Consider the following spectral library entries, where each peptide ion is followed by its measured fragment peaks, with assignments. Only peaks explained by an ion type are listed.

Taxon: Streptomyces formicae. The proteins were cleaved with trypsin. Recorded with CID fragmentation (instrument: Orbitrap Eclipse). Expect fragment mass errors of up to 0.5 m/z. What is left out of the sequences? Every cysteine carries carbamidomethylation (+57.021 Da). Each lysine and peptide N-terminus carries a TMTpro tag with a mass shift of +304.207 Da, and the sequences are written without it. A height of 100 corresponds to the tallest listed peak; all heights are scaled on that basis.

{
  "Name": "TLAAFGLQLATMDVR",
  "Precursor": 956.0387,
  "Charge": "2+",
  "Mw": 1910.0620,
  "masses": [274.2, 378.2, 389.1, 406.3, 491.4, 501.3, 519.4, 562.4, 590.4, 591.3, 621.3, 633.4, 661.5, 662.5, 692.3, 780.5, 805.5, 808.5, 809.4, 865.5, 866.5, 933.4, 947.0, 978.6, 979.4, 1046.6, 1103.6, 1104.6, 1106.6, 1107.8, 1219.7, 1220.7, 1232.6, 1250.6, 1251.6, 1290.7, 1291.8, 1321.7, 1322.7, 1373.8, 1391.8, 1392.7, 1393.7, 1504.8, 1505.8, 1506.8, 1522.8, 1619.8, 1637.9, 1638.9, 1737.0, 1737.9],
  "heights": [14, 3, 3, 19, 3, 4, 21, 2, 31, 3, 8, 3, 34, 3, 13, 4, 13, 28, 4, 19, 3, 14, 8, 15, 3, 7, 40, 6, 21, 2, 19, 5, 2, 47, 11, 23, 4, 51, 15, 3, 9, 42, 15, 7, 36, 11, 3, 6, 100, 26, 9, 3],
  "annotation": ["y2", "a1", "y3", "b1", "a2", "b2-H2O", "b2", "a3", "b3", "b3 13C", "y5", "a4", "b4", "b4 13C", "y6", "a5", "y7", "b5", "b5 13C", "b6", "b6 13C", "y8", "p-H2O++", "b7", "b7 13C", "y9", "y10", "y10 13C", "b8", "b8 13C", "b9", "b9 13C", "y11-H2O", "y11", "y11 13C", "b10", "b10 13C", "y12", "y12 13C", "b11-H2O", "b11", "y13", "y13 13C", "b12-H2O", "y14", "y14 13C", "b12", "b13-H2O", "b13", "b13 13C", "b14", "b14 13C"]
}
Confidence: 99%

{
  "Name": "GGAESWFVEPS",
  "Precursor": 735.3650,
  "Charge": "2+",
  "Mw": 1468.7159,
  "masses": [314.1, 332.1, 578.3, 706.3, 892.4, 1039.5, 1138.5, 1267.6],
  "heights": [3, 7, 4, 3, 13, 11, 28, 100],
  "annotation": ["y3-H2O", "y3", "y5", "b5", "b6", "b7", "b8", "b9"]
}
Confidence: 99%

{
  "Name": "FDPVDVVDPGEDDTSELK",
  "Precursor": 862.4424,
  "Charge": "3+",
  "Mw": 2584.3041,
  "masses": [451.3, 564.4, 567.3, 620.8, 693.4, 697.9, 755.3, 763.4, 764.3, 780.5, 804.8, 878.4, 879.5, 881.5, 946.9, 977.5, 1067.8, 1076.6, 1077.6, 1111.5, 1112.6, 1191.6, 1240.6, 1394.6, 1509.7, 1510.7],
  "heights": [48, 47, 9, 4, 7, 95, 28, 24, 6, 8, 5, 22, 11, 6, 5, 16, 9, 59, 44, 13, 5, 100, 4, 15, 17, 12],
  "annotation": ["y1", "y2", "b2", "y8++", "y3", "y10++", "y11++", "b4", "b4 13C", "y4", "y12++", "b5", "b5 13C", "y5", "b15++", "b6", "y17++ or b17++", "b7", "b7 13C", "y7", "y7 13C", "b8", "y8", "y10", "y11", "y11 13C"]
}
Confidence: 99%